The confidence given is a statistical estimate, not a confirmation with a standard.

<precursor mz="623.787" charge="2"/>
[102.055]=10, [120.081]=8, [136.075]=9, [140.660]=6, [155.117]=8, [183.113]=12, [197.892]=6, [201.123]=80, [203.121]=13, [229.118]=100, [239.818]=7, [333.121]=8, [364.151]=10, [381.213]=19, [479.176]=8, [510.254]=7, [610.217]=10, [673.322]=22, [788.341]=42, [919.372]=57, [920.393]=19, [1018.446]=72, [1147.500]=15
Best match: VEVMDYEAYK (0.99)
Modifications: none; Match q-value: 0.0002; Protein's organism: Eubacterium maltosivorans; Stretches of unproven order: A8-K10
Interpreted peaks:
Imm-E 102.055
Imm-Y 136.075
a2 201.123
b2 229.118
YEA internal 364.151
y3 381.213
DYEA internal 479.176
y4 510.254
y5 673.322
y6 788.341
y7 919.372
y8 1018.446
y9 1147.500

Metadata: The material is from Eubacterium maltosivorans. Recorded for this sample: material: cells; medium: basal medium with 2.5 g/L peptone and 2.5 g/L yeast extract; time: late exponential phase. The proteins were cleaved with trypsin. Instrument: Orbitrap Exploris 480 (fragmentation by HCD).